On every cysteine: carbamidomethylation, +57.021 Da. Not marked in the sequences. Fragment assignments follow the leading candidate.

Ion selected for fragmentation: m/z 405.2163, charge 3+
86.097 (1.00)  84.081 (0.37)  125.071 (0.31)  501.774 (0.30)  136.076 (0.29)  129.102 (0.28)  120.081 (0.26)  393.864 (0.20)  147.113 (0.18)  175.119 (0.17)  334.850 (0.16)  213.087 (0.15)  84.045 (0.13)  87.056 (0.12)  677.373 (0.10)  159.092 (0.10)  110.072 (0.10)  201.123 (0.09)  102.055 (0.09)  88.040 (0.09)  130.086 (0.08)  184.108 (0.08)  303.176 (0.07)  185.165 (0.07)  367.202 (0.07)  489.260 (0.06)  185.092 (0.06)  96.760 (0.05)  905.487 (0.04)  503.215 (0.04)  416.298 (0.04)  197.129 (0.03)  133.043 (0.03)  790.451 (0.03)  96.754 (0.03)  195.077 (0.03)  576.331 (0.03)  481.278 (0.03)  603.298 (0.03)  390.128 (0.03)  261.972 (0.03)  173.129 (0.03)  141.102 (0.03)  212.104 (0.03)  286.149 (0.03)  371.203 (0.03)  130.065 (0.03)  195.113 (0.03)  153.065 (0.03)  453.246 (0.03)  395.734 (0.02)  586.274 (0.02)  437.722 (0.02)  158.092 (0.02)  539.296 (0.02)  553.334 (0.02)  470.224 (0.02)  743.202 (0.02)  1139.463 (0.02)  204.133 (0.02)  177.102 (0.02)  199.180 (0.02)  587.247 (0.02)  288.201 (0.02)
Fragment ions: 84.081 -> imm(K-NH3) | 86.097 -> imm(L/I) | 87.056 -> a1 | 88.040 -> imm(D) | 129.102 -> y1-H2O | 130.086 -> y1-NH3 | 133.043 -> imm(C(cam)) | 147.113 -> y1 | 184.108 -> a2 | 195.077 -> b2-NH3 | 212.104 -> b2 | 334.850 -> y8(3+) | 367.202 -> y9(3+) | 395.734 -> y6(2+) | 416.298 -> y3 | 453.246 -> y7(2+) | 501.774 -> y8(2+) | 576.331 -> y4 | 587.247 -> internal PDITC | 677.373 -> y5 | 790.451 -> y6 | 905.487 -> y7
Call: NPPDITCLRK, probability 99%
PTMs: only the fixed ones
Explained intensity: 52%
Cleavages seen: 8 of 9
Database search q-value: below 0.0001
Protein match: Cytosolic purine 5'-nucleotidase (TRIADDRAFT_64353, B3SB65)
Position in protein: 412-421
Order taken from the database: L8-R9

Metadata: Taxon: Trichoplax sp. H2. Sample details: material: whole animals. The protein sample was treated with trypsin for digestion. Recorded with HCD fragmentation (instrument: Q Exactive).